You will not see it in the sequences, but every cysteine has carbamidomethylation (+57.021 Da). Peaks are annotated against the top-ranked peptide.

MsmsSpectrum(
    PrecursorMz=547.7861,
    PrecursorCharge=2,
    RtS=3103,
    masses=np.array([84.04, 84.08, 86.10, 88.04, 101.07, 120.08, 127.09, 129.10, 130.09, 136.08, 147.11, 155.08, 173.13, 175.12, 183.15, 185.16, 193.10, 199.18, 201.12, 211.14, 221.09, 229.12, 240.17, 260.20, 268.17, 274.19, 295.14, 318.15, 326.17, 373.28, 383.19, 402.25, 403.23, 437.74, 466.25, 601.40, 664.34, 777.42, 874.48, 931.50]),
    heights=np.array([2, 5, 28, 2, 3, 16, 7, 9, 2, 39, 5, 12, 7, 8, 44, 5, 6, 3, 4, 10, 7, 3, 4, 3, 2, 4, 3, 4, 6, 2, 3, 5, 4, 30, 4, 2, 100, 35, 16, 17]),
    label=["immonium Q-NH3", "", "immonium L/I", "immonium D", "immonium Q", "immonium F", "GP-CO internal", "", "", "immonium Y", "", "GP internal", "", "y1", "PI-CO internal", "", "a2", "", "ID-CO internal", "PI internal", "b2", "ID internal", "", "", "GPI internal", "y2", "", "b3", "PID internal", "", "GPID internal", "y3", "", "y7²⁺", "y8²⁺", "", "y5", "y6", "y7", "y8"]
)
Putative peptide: YGPIDFQVR
P(correct): 0.99
Monoisotopic mass: 1093.5556 Da
Error: +1.8 ppm
Cleavages seen: 7 of 8
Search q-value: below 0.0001
From protein: Alpha-glucuronidase (aguA, A0A8S9A860)
Neutral mass: 1093.558 Da
Order not shown by the fragments: D5-F6

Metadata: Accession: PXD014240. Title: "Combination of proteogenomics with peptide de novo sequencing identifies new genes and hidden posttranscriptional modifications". The sample was taken from Sordaria macrospora. Conditions of this sample: strain: R19027 (wild type); genotype: wild type; genome: PRJNA391581; material: mycelium; time: 7 days; medium: BMM liquid medium; method: trypsin digestion, pH 8. Digest: trypsin.